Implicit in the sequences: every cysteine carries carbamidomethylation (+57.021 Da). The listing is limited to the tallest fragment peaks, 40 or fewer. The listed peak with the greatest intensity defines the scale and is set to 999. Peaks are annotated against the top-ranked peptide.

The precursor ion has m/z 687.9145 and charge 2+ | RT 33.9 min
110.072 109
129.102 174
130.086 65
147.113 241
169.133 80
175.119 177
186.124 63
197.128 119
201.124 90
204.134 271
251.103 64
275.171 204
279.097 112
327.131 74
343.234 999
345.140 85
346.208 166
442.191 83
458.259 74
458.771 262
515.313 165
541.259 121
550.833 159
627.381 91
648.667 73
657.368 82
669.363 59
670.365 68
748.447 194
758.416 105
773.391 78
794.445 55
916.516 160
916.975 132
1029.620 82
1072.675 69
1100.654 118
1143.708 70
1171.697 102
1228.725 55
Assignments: {"147.113": "y1", "204.134": "y2", "275.171": "y3", "346.208": "y4", "627.381": "y7", "748.447": "b6", "458.771": "b8²⁺", "1029.620": "b9", "515.313": "b9²⁺", "1100.654": "b10", "550.833": "b10²⁺", "1171.697": "b11", "1228.725": "b12", "129.102": "y1-H2O", "130.086": "y1-NH3", "186.124": "y2-H2O", "110.072": "immonium H"}
Candidate peptides: {"HRELVLPALAAGK": "confident, 99%"}
Modified residues: none
Elemental formula: C62H107N19O16
Calculated mass: 1373.8143 Da
Precursor mass error: +0.1 ppm
Matched intensity: 45%
Bonds covered: 6 of 12
Measured neutral mass: 1373.814 Da
Order taken from the database: H1-L6, P7-A8

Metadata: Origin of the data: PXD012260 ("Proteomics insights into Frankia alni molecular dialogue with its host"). The biological material was derived from Frankia alni ACN14a. Experimental condition: strain: ACN14a. Enzyme: trypsin. Instrument: Q Exactive.